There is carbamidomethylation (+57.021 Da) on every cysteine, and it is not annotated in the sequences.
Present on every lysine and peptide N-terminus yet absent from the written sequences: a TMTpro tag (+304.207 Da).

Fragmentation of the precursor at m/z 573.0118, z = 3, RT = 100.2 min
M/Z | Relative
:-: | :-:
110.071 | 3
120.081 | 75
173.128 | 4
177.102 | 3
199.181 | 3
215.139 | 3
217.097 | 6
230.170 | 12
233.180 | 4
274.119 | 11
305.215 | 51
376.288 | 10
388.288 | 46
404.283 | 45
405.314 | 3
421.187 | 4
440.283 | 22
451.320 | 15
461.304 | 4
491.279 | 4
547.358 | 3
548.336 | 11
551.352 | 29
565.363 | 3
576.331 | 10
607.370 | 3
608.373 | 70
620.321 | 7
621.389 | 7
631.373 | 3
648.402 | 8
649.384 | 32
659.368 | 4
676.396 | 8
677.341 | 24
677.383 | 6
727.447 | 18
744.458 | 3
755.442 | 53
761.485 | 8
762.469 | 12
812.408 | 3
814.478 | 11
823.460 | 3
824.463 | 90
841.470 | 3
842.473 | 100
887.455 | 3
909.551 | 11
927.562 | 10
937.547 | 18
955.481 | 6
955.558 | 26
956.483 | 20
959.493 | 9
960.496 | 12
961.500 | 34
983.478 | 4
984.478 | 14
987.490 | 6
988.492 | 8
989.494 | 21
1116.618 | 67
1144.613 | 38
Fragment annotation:
* 842.47 = b5
* 824.46 = b5-H2O
* 120.08 = imm F
* 608.37 = b3
* 755.44 = b4
* 305.22 = cleaved tag
* 404.28 = b1
* 649.38 = y3
* 551.35 = b2
* 955.56 = b6
* 937.55 = b6-H2O
* 727.45 = a4
* 451.32 = y1
* 762.47 = y4
* 814.48 = a5
* 548.34 = y2
* 927.56 = a6
* 376.29 = a1
* 631.37 = y3-H2O
* 215.14 = IT internal
* 744.46 = y4-H2O
ID: VFGFSLITN[-17.0265]K
Estimated probability: 0.60
Precursor neutral mass: 1716.014 Da

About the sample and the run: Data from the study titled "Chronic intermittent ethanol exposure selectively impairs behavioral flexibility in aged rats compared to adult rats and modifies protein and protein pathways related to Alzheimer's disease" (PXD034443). The sample material stems from Rattus norvegicus. The sample: material: hippocampus; time: young adult (8 weeks old at start); tmt mix: ethanol gavage and water gavage rats; fraction: 6. The digest was prepared with trypsin. Note that the instrument was Q Exactive HF.